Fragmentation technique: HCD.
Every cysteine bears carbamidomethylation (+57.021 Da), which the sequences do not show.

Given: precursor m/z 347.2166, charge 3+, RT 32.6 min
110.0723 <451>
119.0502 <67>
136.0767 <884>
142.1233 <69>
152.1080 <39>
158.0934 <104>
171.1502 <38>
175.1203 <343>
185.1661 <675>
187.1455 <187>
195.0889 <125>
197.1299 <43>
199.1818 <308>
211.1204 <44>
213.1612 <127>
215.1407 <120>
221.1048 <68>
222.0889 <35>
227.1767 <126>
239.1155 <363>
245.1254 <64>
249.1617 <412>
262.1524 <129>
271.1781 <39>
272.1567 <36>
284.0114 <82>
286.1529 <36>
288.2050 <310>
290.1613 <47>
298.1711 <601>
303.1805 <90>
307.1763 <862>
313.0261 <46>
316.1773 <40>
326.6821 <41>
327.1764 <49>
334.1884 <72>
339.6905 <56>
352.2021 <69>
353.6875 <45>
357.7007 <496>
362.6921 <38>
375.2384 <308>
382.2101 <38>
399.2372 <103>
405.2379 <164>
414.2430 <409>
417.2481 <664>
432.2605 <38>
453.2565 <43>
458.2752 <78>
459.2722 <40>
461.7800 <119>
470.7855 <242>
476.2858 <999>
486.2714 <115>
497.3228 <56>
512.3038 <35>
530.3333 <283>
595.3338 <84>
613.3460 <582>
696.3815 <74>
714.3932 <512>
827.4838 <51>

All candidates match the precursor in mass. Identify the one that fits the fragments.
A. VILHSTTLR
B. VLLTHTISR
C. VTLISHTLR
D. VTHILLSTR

Which one? B, VLLTHTISR.

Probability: 99%
Assignments: 175.1203 = y(1); 262.1524 = y(2); 375.2384 = y(3); 476.2858 = y(4); 613.3460 = y(5); 307.1763 = y(5) 2+; 714.3932 = y(6); 357.7007 = y(6) 2+; 827.4838 = y(7); 414.2430 = y(7) 2+; 470.7855 = y(8) 2+; 213.1612 = b(2); 158.0934 = y(1)-NH3; 245.1254 = y(2)-NH3; 458.2752 = y(4)-H2O; 595.3338 = y(5)-H2O; 298.1711 = y(5)-H2O 2+; 696.3815 = y(6)-H2O; 405.2379 = y(7)-H2O 2+; 461.7800 = y(8)-H2O 2+; 185.1661 = a(2); 187.1455 = internal LT-CO; 197.1299 = internal LT-H2O; 199.1818 = internal LL-CO; 211.1204 = internal TH-CO; 215.1407 = internal LT; 221.1048 = internal TH-H2O; 227.1767 = internal LL; 239.1155 = internal TH; 334.1884 = internal LTH-H2O; 352.2021 = internal LTH; 110.0723 = Imm-H